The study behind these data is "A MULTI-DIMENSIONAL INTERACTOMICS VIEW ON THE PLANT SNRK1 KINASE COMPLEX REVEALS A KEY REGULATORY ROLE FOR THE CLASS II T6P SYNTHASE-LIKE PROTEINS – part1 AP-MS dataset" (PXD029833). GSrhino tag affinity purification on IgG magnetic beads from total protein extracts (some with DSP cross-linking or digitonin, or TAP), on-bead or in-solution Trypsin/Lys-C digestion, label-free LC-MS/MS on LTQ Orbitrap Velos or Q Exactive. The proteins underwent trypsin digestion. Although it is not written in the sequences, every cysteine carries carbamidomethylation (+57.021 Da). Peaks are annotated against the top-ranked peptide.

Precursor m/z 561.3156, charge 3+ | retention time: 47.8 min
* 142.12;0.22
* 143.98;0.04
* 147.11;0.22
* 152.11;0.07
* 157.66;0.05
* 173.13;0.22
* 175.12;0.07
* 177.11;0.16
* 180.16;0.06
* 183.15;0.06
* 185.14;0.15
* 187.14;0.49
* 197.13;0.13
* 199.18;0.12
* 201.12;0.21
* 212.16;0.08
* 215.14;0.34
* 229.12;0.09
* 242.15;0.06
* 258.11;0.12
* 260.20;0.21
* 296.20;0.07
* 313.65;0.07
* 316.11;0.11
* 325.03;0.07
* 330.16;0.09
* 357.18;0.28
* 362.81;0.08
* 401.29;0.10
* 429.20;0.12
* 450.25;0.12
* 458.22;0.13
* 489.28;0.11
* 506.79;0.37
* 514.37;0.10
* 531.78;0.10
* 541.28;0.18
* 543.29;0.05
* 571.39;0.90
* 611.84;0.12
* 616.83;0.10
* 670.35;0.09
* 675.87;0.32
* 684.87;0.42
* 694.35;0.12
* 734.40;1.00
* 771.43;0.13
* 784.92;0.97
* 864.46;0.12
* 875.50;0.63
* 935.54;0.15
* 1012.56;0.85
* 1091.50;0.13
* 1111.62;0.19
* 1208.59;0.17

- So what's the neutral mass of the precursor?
  Subtract 1.00728 from the m/z and multiply the result by 3: 1680.925 Da.

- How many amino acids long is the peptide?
  15 amino acid residues.

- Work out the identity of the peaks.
  147.11 y1; 260.20 y2; 875.50 y8; 1012.56 y9; 506.79 y9²⁺; 1111.62 y10; 684.87 y12²⁺; 734.40 y13²⁺; 784.92 y14²⁺; 215.14 b2; 864.46 b8; 489.28 b9²⁺; 611.84 y11-NH3²⁺; 675.87 y12-H2O²⁺; 197.13 b2-H2O; 296.20 b3-H2O; 187.14 a2; 173.13 internal TV-CO; 201.12 internal TV; 229.12 internal VE; 258.11 internal EQ; 357.18 internal VEQ; 458.22 internal TVEQ

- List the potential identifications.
  ITVEQVHGLMSQVIK
Confidence: 0.99
Also possible: none

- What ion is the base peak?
  The peak at m/z 734.40 is the ion y13²⁺, which here means the last 13 residues (VEQVHGLMSQVIK), charge 2+.